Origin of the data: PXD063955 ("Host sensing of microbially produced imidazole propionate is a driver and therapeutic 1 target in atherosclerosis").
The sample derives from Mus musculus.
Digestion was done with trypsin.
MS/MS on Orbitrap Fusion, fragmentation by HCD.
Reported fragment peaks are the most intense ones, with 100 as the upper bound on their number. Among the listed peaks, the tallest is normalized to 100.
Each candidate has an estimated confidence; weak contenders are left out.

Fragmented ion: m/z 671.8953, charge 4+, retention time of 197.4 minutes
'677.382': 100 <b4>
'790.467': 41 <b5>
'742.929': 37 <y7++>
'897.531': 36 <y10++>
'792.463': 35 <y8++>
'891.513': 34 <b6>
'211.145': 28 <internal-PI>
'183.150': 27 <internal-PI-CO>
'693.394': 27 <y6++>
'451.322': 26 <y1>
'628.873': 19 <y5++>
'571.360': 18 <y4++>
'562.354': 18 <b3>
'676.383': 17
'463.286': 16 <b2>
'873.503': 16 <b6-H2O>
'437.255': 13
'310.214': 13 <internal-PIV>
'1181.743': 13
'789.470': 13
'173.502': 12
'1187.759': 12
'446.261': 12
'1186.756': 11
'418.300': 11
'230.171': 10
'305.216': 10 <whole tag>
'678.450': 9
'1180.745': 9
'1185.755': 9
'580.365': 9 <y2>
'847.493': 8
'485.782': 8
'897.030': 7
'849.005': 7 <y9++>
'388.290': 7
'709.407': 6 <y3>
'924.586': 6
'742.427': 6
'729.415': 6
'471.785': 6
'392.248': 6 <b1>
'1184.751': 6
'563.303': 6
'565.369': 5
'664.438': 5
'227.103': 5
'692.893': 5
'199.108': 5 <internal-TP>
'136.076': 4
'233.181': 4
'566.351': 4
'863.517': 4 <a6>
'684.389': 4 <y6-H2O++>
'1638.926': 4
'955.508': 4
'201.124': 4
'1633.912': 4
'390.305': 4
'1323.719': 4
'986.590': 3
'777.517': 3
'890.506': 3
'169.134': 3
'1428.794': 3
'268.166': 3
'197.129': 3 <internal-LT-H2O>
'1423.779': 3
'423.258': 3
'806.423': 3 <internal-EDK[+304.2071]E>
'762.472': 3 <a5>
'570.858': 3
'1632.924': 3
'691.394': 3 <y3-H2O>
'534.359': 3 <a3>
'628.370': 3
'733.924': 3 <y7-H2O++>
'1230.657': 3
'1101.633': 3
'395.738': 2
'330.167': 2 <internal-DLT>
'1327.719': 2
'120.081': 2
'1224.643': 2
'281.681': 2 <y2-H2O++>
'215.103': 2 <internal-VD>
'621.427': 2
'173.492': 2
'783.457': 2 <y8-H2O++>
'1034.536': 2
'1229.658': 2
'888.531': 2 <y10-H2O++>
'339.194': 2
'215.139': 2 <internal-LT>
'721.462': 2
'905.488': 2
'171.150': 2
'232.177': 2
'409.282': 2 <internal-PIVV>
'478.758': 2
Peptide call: [+304.2071]-SAVDLTPIVVEDK[+304.2071]EEK[+304.2071] - very high, 99%
PTMs: a TMTpro tag on the N-terminus, a TMTpro tag on K13 and a TMTpro tag on K16
Intensity explained: 63%
Measured neutral mass: 2683.552 Da
Residues the ladder does not order: none
Likely co-fragmented peptide: [+304.2071]-IFVGGIK[+304.2071], charge 2, m/z 671.44; its peaks: 565.369 b2, 621.427 y3, 664.438 b3, 678.450 y4, 721.462 b4, 777.517 y5, 924.586 y6